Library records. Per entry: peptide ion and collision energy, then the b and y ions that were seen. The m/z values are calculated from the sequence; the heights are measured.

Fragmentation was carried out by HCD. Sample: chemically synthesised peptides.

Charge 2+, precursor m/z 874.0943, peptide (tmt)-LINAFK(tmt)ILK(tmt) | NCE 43
343.254 100 <b1>
376.276 64 <y1>
456.338 35 <b2>
489.360 37 <y2>
570.381 47 <b3>
573.376 11 <b6^2+>
589.407 4 <y6^2+>
602.444 25 <y3>
629.918 7 <b7^2+>
641.418 40 <b4>
702.971 4 <y8^2+>
788.487 33 <b5>
959.702 13 <y4>
1145.745 25 <b6>
1177.807 5 <y6>
1258.829 8 <b7>
1291.850 6 <y7>
1404.934 5 <y8>

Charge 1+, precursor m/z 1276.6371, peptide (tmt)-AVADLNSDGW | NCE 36
301.207 45 <b1>
400.276 35 <b2>
471.313 17 <b3>
586.340 100 <b4>
699.424 11 <b5>
813.467 11 <b6>
900.499 3 <b7>
1015.526 10 <b8>
1072.547 2 <b9>

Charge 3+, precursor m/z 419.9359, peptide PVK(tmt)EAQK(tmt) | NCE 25
197.128 20 <b2>
277.697 41 <b3^2+>
342.218 40 <b4^2+>
376.276 34 <y1>
377.737 29 <b5^2+>
504.334 58 <y2>
531.340 100 <y5^2+>
554.386 6 <b3>
575.371 26 <y3>
580.874 26 <y6^2+>
704.414 11 <y4>

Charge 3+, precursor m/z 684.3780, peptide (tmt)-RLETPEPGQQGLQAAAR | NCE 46
175.119 100 <y1>
193.639 20 <b1^2+>
246.156 16 <y2>
250.181 3 <b2^2+>
314.703 32 <b3^2+>
317.193 21 <y3>
365.226 13 <b4^2+>
386.271 29 <b1>
388.230 33 <y4>
413.753 10 <b5^2+>
478.274 33 <b6^2+>
499.355 6 <b2>
500.270 5 <y10^2+>
516.289 23 <y5>
526.801 9 <b7^2+>
555.311 9 <b8^2+>
619.341 9 <b9^2+>
628.398 31 <b3>
629.373 19 <y6>
683.370 2 <b10^2+>
686.394 52 <y7>
711.881 6 <b11^2+>
729.446 13 <b4>
814.453 21 <y8>
826.498 3 <b5>
942.512 6 <y9>
955.541 29 <b6>
999.533 20 <y10>
1052.594 2 <b7>
1096.586 18 <y11>
1109.615 5 <b8>
1237.674 2 <b9>
1322.681 3 <y13>

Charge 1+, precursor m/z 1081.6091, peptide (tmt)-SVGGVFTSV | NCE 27
205.118 1 <y2>
317.202 19 <b1>
416.271 46 <b2>
453.234 2 <y4>
473.292 18 <b3>
530.314 25 <b4>
629.382 100 <b5>
666.346 2 <y7>
765.414 6 <y8>
776.450 72 <b6>
877.498 58 <b7>
964.530 35 <b8>

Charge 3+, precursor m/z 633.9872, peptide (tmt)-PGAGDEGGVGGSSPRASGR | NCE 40
175.119 34 <y1>
232.140 6 <y2>
319.172 10 <y3>
322.185 14 <y6^2+>
365.701 5 <y7^2+>
384.244 16 <b2>
390.210 25 <y4>
409.217 3 <y8^2+>
437.728 4 <y9^2+>
455.282 26 <b3>
466.239 10 <y10^2+>
512.303 17 <b4>
515.773 5 <y11^2+>
544.284 6 <y12^2+>
572.794 37 <y13^2+>
627.330 93 <b5>
637.316 93 <y14^2+>
643.363 5 <y6>
694.829 7 <y15^2+>
723.340 18 <y16^2+>
730.395 2 <y7>
755.876 3 <b15^2+>
756.373 21 <b6>
758.859 9 <y17^2+>
787.369 20 <y18^2+>
813.394 16 <b7>
817.427 2 <y8>
863.421 38 <b18^2+>
870.415 100 <b8>
931.470 11 <y10>
969.484 9 <b9>
1026.505 5 <b10>
1083.527 4 <b11>
1144.582 7 <y13>
1170.559 2 <b12>
1257.591 8 <b13>
1273.624 4 <y14>

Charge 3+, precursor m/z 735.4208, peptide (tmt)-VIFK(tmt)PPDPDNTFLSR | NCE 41
175.119 26 <y1>
262.151 6 <y2>
329.239 62 <b1>
375.235 4 <y3>
442.323 40 <b2>
473.828 37 <b4^2+>
475.241 1 <y8^2+>
522.303 4 <y4>
589.391 24 <b3>
623.351 4 <y5>
628.394 55 <b7^2+>
629.807 4 <y11^2+>
734.434 7 <b9^2+>
737.394 47 <y6>
808.436 1 <y12^2+>
841.980 2 <b11^2+>
852.421 3 <y7>
938.512 1 <y14^2+>
946.649 3 <b4>
949.474 100 <y8>
1064.501 2 <y9>
1161.553 4 <y10>
1258.606 13 <y11>

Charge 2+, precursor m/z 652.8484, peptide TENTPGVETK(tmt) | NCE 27
231.098 20 <b2>
345.140 16 <b3>
376.276 8 <y1>
430.258 86 <y6^2+>
446.188 42 <b4>
477.323 17 <y2>
480.782 14 <y7^2+>
537.803 4 <y8^2+>
543.241 1 <b5>
606.366 32 <y3>
699.331 5 <b7>
705.434 5 <y4>
762.456 12 <y5>
828.373 2 <b8>
859.509 100 <y6>
960.556 4 <y7>
1074.599 2 <y8>

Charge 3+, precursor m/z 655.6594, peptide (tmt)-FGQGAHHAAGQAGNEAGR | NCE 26
303.178 11 <y3>
414.222 19 <b6^2+>
482.751 84 <b7^2+>
518.270 100 <b8^2+>
553.788 53 <b9^2+>
569.771 79 <y12^2+>
582.299 19 <b10^2+>
603.284 10 <y6>
638.300 16 <y13^2+>
674.322 17 <y7>
681.847 11 <b12^2+>
690.377 15 <b5>
710.358 8 <b13^2+>
802.380 10 <y8>
827.436 54 <b6>
831.900 11 <b15^2+>
859.402 34 <y9>
930.439 49 <y10>
1001.476 45 <y11>

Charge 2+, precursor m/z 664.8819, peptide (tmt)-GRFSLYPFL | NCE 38
132.102 5 <y1>
279.170 52 <y2>
287.192 1 <b1>
339.200 24 <b4^2+>
376.223 67 <y3>
395.742 34 <b5^2+>
443.293 6 <b2>
477.274 97 <b6^2+>
525.800 100 <b7^2+>
539.286 9 <y4>
590.361 3 <b3>
599.335 34 <b8^2+>
677.393 9 <b4>
790.477 35 <b5>
953.541 57 <b6>
1042.572 1 <y8>
1197.662 3 <b8>

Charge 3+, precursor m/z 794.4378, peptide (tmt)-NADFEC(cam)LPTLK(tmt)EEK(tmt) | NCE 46
344.213 45 <b1>
376.276 23 <y1>
415.250 19 <b2>
496.313 1 <y4^2+>
505.318 14 <y2>
530.277 100 <b3>
634.361 12 <y3>
651.905 3 <y7^2+>
677.346 23 <b4>
806.388 29 <b5>
966.419 15 <b6>
991.619 3 <y4>
1079.503 3 <b7>
1104.703 2 <y5>
1205.751 1 <y6>
1302.803 2 <y7>

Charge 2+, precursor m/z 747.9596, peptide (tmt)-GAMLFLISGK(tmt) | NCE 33
358.229 38 <b2>
376.276 88 <y1>
433.297 76 <y2>
489.269 73 <b3>
520.329 100 <y3>
602.353 67 <b4>
633.413 71 <y4>
746.497 76 <y5>
749.422 78 <b5>
862.506 72 <b6>
893.566 75 <y6>
975.590 44 <b7>
1006.650 39 <y7>
1062.622 29 <b8>

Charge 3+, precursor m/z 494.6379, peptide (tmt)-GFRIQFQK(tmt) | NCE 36
252.671 3 <y2^2+>
287.192 10 <b1>
295.684 31 <b3^2+>
326.205 3 <y3^2+>
352.226 7 <b4^2+>
376.276 100 <y1>
416.256 14 <b5^2+>
434.260 21 <b2>
489.790 7 <b6^2+>
504.334 83 <y2>
553.819 17 <b7^2+>
590.361 3 <b3>
598.361 7 <y7^2+>
651.403 86 <y3>
703.445 10 <b4>
779.461 28 <y4>
831.504 14 <b5>
892.545 17 <y5>
978.572 3 <b6>
1106.631 10 <b7>

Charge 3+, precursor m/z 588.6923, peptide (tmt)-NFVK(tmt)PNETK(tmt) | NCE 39
344.213 32 <b1>
376.276 27 <y1>
474.308 56 <b4^2+>
477.323 25 <y2>
491.282 34 <b2>
579.855 13 <b6^2+>
587.863 27 <y6^2+>
590.350 33 <b3>
606.366 12 <y3>
637.398 12 <y7^2+>
644.377 15 <b7^2+>
694.901 6 <b8^2+>
710.932 13 <y8^2+>
720.409 11 <y4>
817.462 100 <y5>
947.608 5 <b4>
1174.720 4 <y6>